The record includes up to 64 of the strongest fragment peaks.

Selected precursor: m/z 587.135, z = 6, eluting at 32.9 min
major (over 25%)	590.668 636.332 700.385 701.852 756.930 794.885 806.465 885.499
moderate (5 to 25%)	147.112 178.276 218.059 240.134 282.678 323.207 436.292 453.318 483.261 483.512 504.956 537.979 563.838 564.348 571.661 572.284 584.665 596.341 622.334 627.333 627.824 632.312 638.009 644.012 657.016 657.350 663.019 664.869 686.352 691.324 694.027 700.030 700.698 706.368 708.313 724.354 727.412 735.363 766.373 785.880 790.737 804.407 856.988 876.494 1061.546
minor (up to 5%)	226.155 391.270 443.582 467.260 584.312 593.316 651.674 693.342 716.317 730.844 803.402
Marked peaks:
* 147.112 = y(1)
* 218.059 = int GC[+57.0215]
* 226.155 = b(2)
* 282.678 = b(5)++
* 323.207 = b(3)
* 436.292 = b(4)
* 443.582 = y(10)+++
* 467.260 = y(11)+++
* 504.956 = y(12)+++
* 537.979 = y(13)+++
* 564.348 = b(5)
* 571.661 = y(14)+++
* 590.668 = y(15)+++
* 596.341 = y(9)++
* 627.824 = b(10)-NH3++
* 636.332 = b(10)++
* 644.012 = y(16)+++
* 663.019 = y(17)+++
* 664.869 = y(10)++
* 693.342 = b(11)-NH3++
* 700.385 = y(11)++
* 701.852 = b(11)++
* 727.412 = b(6)
* 756.930 = y(12)++
* 766.373 = b(12)++
* 785.880 = b(13)-H2O++
* 794.885 = b(13)++
* 806.465 = y(13)++
* 856.988 = y(14)++
* 876.494 = y(15)-H2O++
* 885.499 = y(15)++
Likeliest peptide: KPPIQYVRC[+57.0215]EMEGC[+57.0215]GTVLAHPRYLQHHIK - very strong, 99%
Modified residues: carbamidomethylation on C9 and carbamidomethylation on C14; Theoretical neutral mass: 3516.7693 Da; Explained intensity: 71%; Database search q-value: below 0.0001; Observed mass: 3516.766 Da

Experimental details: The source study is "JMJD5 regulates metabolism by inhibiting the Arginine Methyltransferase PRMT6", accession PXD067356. Species in the dataset: Homo sapiens and Mus musculus. Recorded for this sample: genotype: JMJD5 catalytically dead mutant. The protease used was trypsin. Instrument used: Orbitrap Fusion Lumos. Fragmentation used: HCD.